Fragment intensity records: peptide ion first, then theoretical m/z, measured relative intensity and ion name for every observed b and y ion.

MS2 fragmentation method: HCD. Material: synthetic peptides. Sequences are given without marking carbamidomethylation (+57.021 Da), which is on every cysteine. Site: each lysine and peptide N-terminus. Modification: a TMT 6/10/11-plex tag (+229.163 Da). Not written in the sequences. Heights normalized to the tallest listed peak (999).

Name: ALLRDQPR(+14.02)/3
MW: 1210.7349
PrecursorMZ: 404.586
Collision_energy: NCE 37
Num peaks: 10
189.135 769 y1
286.187 609 y2
301.207 719 b1
342.242 130 b4^2+
399.755 649 b5^2+
414.246 549 y3
414.291 999 b2
456.275 200 y7^2+
463.785 350 b6^2+
529.273 320 y4

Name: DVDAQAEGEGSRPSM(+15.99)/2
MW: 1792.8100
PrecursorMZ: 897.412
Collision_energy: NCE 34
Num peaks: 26
166.053 40 y1
253.085 40 y2
345.197 569 b1
350.138 160 y3
444.266 160 b2
559.292 999 b3
630.330 180 b4
650.293 80 y6
722.847 440 b12^2+
758.388 270 b5
771.373 20 b13^2+
779.335 10 y7
814.889 110 b14^2+
829.425 220 b6
836.357 80 y8
958.468 250 b7
965.399 20 y9
1015.489 60 b8
1036.436 40 y10
1144.532 140 b9
1164.495 10 y11
1201.553 20 b10
1235.532 90 y12
1288.585 40 b11
1350.559 30 y13
1449.627 30 y14

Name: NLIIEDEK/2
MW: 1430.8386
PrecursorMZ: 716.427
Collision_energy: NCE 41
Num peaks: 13
344.213 999 b1
376.276 639 y1
457.297 849 b2
505.318 939 y2
570.381 669 b3
620.345 290 y3
683.465 270 b4
749.388 110 y4
812.508 110 b5
862.472 370 y5
927.535 250 b6
975.556 90 y6
1056.578 70 b7

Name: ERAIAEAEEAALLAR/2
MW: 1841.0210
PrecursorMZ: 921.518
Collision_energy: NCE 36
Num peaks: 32
175.119 639 y1
246.156 80 y2
359.213 80 b1
472.324 50 y4
515.314 170 b2
543.361 40 y5
550.301 130 b8^2+
586.351 60 b3
614.398 250 y6
614.822 549 b9^2+
650.341 829 b10^2+
685.859 999 b11^2+
699.435 40 b4
742.401 679 b12^2+
743.441 190 y7
770.472 40 b5
798.943 100 b13^2+
834.462 90 b14^2+
872.484 40 y8
899.515 170 b6
943.521 210 y9
970.552 30 b7
1072.563 70 y10
1099.594 80 b8
1143.600 120 y11
1228.637 90 b9
1256.684 80 y12
1299.674 40 b10
1327.722 130 y13
1370.711 60 b11
1483.795 40 b12
1596.879 20 b13

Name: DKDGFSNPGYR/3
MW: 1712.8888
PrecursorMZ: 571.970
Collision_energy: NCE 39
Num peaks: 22
175.119 619 y1
246.632 30 y4^2+
338.182 40 y2
345.197 260 b1
351.731 50 b2^2+
395.204 30 y3
409.245 999 b3^2+
437.755 150 b4^2+
492.257 320 y4
511.290 150 b5^2+
554.806 220 b6^2+
606.299 70 y5
611.827 769 b7^2+
660.353 170 b8^2+
685.357 140 y10^2+
688.864 200 b9^2+
693.331 110 y6
770.396 170 b10^2+
840.400 30 y7
897.421 360 y8
1012.448 30 y9
1222.647 20 b7

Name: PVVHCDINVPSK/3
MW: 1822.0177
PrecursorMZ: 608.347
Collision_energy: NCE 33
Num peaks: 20
280.684 120 y3^2+
331.713 60 b4^2+
376.276 100 y1
411.728 80 b5^2+
426.291 50 b2
463.308 120 y2
469.242 749 b6^2+
525.360 140 b3
525.784 220 b7^2+
560.361 999 y3
582.805 689 b8^2+
632.339 160 b9^2+
659.429 80 y4
662.419 100 b4
773.472 90 y5
886.556 20 y6
937.476 20 b6
1001.583 10 y7
1050.560 10 b7
1164.603 20 b8

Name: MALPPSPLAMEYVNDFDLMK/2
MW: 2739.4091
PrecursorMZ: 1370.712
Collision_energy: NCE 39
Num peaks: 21
361.211 340 b1
376.276 180 y1
432.248 999 b2
507.316 120 y2
545.332 759 b3
620.400 230 y3
642.385 40 b4
735.427 60 y4
826.469 40 b6
882.496 140 y5
997.523 50 y6
1036.606 20 b8
1098.550 90 y17^2+
1107.643 10 b9
1111.566 100 y7
1210.634 60 y8
1367.726 10 b11
1373.697 50 y9
1502.740 40 y10
1633.780 20 y11
1914.954 10 y14

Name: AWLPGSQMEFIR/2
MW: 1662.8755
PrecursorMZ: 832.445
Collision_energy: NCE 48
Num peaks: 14
175.119 340 y1
288.203 50 y2
301.207 999 b1
435.271 110 y3
487.287 460 b2
564.314 20 y4
600.371 290 b3
695.354 20 y5
754.445 30 b5
841.477 30 b6
910.445 10 y7
967.467 20 y8
969.536 10 b7
1064.519 60 y9

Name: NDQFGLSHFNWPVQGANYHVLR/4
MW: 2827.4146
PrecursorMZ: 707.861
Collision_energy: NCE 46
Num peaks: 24
175.119 812 y1
262.669 187 y4^2+
288.203 219 y2
344.213 187 b1
387.271 375 y3
459.240 874 b2
524.330 343 y4
564.785 437 b8^2+
587.299 843 b3
638.320 187 b9^2+
687.394 219 y5
695.341 531 b10^2+
734.367 375 b4
788.381 125 b11^2+
791.389 999 b5
801.437 219 y6
872.474 94 y7
904.473 718 b6
929.495 375 y8
991.505 905 b7
1057.554 250 y9
1128.564 62 b8
1156.622 94 y10
1253.675 62 y11